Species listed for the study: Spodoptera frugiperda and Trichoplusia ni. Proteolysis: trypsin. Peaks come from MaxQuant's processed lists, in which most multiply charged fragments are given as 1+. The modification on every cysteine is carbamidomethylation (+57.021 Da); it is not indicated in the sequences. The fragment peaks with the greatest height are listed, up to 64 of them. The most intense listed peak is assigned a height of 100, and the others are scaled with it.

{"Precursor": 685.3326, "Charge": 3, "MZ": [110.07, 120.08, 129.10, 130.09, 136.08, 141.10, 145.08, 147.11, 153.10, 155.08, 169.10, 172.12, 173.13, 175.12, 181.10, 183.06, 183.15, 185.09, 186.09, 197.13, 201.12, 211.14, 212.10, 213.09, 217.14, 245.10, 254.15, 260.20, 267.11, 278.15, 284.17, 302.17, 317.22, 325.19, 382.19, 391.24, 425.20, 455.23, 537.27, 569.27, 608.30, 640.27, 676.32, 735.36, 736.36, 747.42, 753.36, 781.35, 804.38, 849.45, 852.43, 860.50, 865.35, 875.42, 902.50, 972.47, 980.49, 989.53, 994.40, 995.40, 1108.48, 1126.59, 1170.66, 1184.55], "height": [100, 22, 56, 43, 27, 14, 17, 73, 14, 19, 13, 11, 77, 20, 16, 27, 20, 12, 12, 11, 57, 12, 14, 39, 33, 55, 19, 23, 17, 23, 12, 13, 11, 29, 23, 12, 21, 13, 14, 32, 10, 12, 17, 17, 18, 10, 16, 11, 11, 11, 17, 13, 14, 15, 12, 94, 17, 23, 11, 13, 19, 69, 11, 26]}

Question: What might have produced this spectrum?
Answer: SLTPM[+15.9949]PINPDPAQFNMHK 99%

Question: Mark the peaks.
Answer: imm H at 110.07, imm F at 120.08, y1-H2O+ at 129.10, y1-NH3+ at 130.09, y1+ at 147.11, a2+ at 173.13, b2+ at 201.12, y2+ at 284.17, b3+ at 302.17, int(PIN) at 325.19, int(PM[+15.9949]PI) at 455.23, int(PINPD) at 537.27, int(PM[+15.9949]PIN) at 569.27, y5+ at 676.32, y6+ at 804.38, b8-H2O+ at 852.43, y7+ at 875.42, y8+ at 972.47, y10+ at 1184.55

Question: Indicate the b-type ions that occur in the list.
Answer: b2 and b3.

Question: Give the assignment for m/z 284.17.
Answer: m/z 284.17 represents y2+, namely the last 2 residues (HK), charge 1+.

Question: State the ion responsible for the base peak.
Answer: m/z 110.07 = imm H; the immonium ion of histidine.

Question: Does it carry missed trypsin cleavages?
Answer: No site was missed.